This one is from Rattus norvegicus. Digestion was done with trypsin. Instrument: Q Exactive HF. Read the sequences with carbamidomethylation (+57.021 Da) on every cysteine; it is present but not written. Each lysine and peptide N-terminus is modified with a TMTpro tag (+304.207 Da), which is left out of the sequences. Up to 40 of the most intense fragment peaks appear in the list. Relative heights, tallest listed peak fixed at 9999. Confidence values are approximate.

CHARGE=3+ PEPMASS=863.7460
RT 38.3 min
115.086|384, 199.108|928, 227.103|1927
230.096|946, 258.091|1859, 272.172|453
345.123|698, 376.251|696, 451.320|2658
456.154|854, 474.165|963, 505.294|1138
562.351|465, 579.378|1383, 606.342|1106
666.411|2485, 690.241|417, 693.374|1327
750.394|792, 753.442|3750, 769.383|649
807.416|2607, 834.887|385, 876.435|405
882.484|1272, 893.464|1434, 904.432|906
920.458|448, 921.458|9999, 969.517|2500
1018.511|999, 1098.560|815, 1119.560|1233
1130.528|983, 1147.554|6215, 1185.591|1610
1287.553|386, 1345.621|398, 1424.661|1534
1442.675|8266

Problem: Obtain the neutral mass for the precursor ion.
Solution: 2588.216 Da, calculated as (m/z − 1.00728) × 3.

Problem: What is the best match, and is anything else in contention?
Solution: {"AETSGGNPEPCSESESSQK": "99%"}

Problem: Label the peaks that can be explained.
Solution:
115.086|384 none, 199.108|928 int PE-CO, 227.103|1927 int PE
230.096|946 int PC-CO, 258.091|1859 int PC, 272.172|453 none
345.123|698 int PCS, 376.251|696 b1, 451.320|2658 y1
456.154|854 none, 474.165|963 int EPCS, 505.294|1138 b2
562.351|465 y2-NH3, 579.378|1383 y2, 606.342|1106 b3
666.411|2485 y3, 690.241|417 int PCSESE, 693.374|1327 b4
750.394|792 b5, 753.442|3750 y4, 769.383|649 none
807.416|2607 b6, 834.887|385 y12²⁺, 876.435|405 none
882.484|1272 y5, 893.464|1434 a7, 904.432|906 b7-NH3
920.458|448 none, 921.458|9999 b7, 969.517|2500 y6
1018.511|999 b8, 1098.560|815 y7, 1119.560|1233 a9
1130.528|983 b9-NH3, 1147.554|6215 b9, 1185.591|1610 y8
1287.553|386 none, 1345.621|398 y9, 1424.661|1534 y10-H2O
1442.675|8266 y10

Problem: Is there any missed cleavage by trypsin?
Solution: No, none.

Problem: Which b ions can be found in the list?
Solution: b1, b2, b3, b4, b5, b6, b7, b8 and b9.